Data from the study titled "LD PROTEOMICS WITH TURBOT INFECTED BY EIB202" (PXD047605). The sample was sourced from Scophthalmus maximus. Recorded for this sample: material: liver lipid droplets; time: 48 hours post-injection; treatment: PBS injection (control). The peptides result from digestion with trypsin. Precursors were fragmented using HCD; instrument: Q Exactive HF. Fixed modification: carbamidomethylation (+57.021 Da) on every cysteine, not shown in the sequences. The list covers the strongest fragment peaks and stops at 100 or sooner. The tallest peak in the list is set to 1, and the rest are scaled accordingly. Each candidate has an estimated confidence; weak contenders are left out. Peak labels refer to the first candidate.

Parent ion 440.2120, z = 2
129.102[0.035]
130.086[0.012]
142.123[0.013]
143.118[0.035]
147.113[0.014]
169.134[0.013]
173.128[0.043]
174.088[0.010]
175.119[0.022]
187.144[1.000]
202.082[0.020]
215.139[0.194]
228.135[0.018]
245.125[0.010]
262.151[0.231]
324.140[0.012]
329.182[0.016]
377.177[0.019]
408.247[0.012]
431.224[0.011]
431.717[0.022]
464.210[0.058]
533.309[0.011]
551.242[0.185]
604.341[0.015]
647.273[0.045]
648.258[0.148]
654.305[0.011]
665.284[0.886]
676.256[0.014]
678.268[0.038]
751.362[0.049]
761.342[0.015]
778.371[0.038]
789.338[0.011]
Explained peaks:
175.119 y1
262.151 y2
377.177 y3
464.210 y4
551.242 y5
665.284 y6
778.371 y7
215.139 b2
329.182 b3
245.125 y2-NH3
647.273 y6-H2O
648.258 y6-NH3
324.140 y6-H2O^2
761.342 y7-NH3
187.144 a2
174.088 int(NS-CO)
202.082 int(NS)
228.135 int(LN)
Top candidate: TLNSSDSR - very strong, 99%
Calculated monoisotopic mass: 878.4094 Da; Precursor error: +0.1 ppm; Intensity explained: 89%